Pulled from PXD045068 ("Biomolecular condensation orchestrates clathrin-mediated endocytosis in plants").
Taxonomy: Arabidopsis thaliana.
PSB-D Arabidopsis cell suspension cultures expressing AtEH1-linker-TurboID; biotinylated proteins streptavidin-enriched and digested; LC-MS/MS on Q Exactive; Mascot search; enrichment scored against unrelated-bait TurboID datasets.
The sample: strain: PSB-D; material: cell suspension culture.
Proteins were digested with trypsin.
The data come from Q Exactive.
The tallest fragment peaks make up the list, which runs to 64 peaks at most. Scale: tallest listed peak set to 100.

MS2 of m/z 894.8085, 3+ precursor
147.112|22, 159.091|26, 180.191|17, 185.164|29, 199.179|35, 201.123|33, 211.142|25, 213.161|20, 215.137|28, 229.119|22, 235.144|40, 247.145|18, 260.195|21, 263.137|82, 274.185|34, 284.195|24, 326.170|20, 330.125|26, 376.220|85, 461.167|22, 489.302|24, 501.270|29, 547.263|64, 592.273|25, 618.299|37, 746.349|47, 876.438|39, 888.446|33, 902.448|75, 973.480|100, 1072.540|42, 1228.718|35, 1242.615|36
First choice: VYLLPEFQFVQVFVAGVQAPSMGR
Confidence in the match: probable, 90%
Other contenders: none
Modified residues: none; Formula: C127H192N30O32S; Calculated monoisotopic mass: 2681.4040 Da; Precursor mass error: -0.1 ppm; Bond coverage: 9 of 23; Stretches of unproven order: V1-Y2, P5-F13, G16-V17, P20-R24
Interpreted peaks:
ion	m/z
LP internal	211.142
a2	235.144
FV internal	247.145
b2	263.137
b3	376.220
b4	489.302
y5	547.263
y6	618.299
y7	746.349
y9	902.448
y10	973.480
y11	1072.540